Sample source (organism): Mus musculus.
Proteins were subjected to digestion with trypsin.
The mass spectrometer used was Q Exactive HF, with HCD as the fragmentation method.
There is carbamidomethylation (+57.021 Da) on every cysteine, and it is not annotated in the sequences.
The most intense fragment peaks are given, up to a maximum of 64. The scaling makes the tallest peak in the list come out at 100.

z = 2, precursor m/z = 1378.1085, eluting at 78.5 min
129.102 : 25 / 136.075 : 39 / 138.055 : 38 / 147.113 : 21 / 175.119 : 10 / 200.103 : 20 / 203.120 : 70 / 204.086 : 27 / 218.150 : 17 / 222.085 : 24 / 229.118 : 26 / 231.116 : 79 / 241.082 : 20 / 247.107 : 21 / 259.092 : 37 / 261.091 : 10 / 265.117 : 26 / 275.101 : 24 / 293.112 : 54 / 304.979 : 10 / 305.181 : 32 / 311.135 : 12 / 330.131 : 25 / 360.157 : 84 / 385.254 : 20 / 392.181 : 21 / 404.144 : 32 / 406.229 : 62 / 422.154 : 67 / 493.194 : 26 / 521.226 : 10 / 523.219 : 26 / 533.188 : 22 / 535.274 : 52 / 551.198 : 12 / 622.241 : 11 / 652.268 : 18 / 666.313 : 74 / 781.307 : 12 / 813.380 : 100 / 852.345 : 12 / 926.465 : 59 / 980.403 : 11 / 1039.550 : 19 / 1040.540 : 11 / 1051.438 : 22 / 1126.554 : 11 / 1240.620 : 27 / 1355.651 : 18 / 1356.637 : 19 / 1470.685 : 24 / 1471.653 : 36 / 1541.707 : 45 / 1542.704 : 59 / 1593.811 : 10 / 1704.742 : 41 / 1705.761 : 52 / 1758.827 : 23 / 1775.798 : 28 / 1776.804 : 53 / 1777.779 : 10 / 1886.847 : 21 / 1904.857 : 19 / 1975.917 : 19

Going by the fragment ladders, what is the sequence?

The precursor ion (m/z 1378.1085, charge 2+) has a neutral mass of 2754.202 Da.

Starting from water plus a proton (19.018), the y series reads from the C-terminus:
y1 147.113: +128.095 = K
y2 218.150: +71.037 = A
y3 305.181: +87.031 = S
y4 406.229: +101.048 = T
y5 535.274: +129.045 = E
y6 666.313: +131.039 = M
y7 813.380: +147.067 = F
y8 926.465: +113.085 = L/I
y9 1039.550: +113.085 = L/I
y11 1240.620: +201.070 = maybe N + S; order not shown
y12 1355.651: +115.031 = D
y13 1470.685: +115.034 = D
y14 1541.707: +71.022 = A
y16 1775.798: +234.091 = maybe A + Y, or F + S; order not shown
Last y ion to MH+: 979.41 = residues left unassigned

b-ion series, N-terminus onward, starting at 1.007 (a proton):
b2 231.116: +230.109 = maybe E + T, or M + V; order not shown
b3 360.157: +129.041 = E
b4 523.219: +163.062 = Y
b5 652.268: +129.049 = E
b6 781.307: +129.039 = E
b7 852.345: +71.038 = A
b8 980.403: +128.058 = Q
b9 1051.438: +71.035 = A

Joining the ladders at b 1051.438 and y 1541.707: 163.07 = Y

These singly charged ions give only part of the sequence: <230.109>EYEEAQAYADD<201.070>LLFMETSAK. Mass does not tell L from I, so L stands for either.

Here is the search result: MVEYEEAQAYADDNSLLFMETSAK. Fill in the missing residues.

230.109 = MV (calculated 230.109)
201.070 = NS (calculated 201.075)
Whole peptide: calculated 2754.204 Da, measured 2754.202.

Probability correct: 0.99
Annotation:
y7+: 813.380
b3+: 360.157
b2+: 231.116
y6+: 666.313
a2+: 203.120
int. EYE: 422.154
y4+: 406.229
y8+: 926.465
y14+ isotope: 1542.704
int. EY: 293.112
y16+ isotope: 1776.804
y5+: 535.274
y14+: 1541.707
imm Y: 136.075
int. EE: 259.092
y3+: 305.181
int. EYE-H2O: 404.144
y16+: 1775.798
y11+: 1240.620
int. YEEA: 493.194
int. EY-CO: 265.117
int. VE: 229.118
b4+: 523.219
y1-H2O+: 129.102
int. EEA: 330.131
int. EY-H2O: 275.101
y13+: 1470.685
b9+: 1051.438
y17-NH3+: 1886.847
int. VEY: 392.181
y1+: 147.113
int. AQ: 200.103
int. EE-H2O: 241.082
y9+: 1039.550
b5+: 652.268
y12+: 1355.651
y2+: 218.150
int. EYEE: 551.198
b6+: 781.307
b7+: 852.345
b8+: 980.403
int. VEYE: 521.226
int. ME: 261.091